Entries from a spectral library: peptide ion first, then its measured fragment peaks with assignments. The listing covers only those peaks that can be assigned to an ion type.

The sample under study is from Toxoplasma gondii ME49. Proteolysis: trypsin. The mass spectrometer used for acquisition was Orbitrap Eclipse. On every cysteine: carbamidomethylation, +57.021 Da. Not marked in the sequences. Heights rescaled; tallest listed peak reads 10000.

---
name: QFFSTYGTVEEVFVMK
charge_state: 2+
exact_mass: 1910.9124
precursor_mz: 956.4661
m_z: [120.081,129.102,130.086,136.076,147.113,229.119,248.140,258.123,276.135,278.154,358.164,406.178,423.204,524.292,623.363,752.400,881.445,947.465,963.497,980.510,1081.558,1138.583,1271.558,1301.648,1370.637,1402.694,1489.728,1517.706,1636.790]
rel_int: [10000,2659,1176,1958,2515,1168,5137,1616,3108,3030,1639,2744,3291,3384,1450,1393,2544,2429,1464,1826,1562,6235,1870,3882,1304,2520,3123,1116,2240]
ann: ["Imm-F","y1-H2O","y1-NH3","Imm-Y","y1","int. VE","a2","b2-H2O","b2","y2","int. VEE","b3-NH3","b3","y4","y5","y6","y7","parent-H2O²⁺","y8-NH3","y8","y9","y10","b11-H2O","y11","b12-H2O","y12","y13","b13-H2O","y14"]
Probability correct: 0.99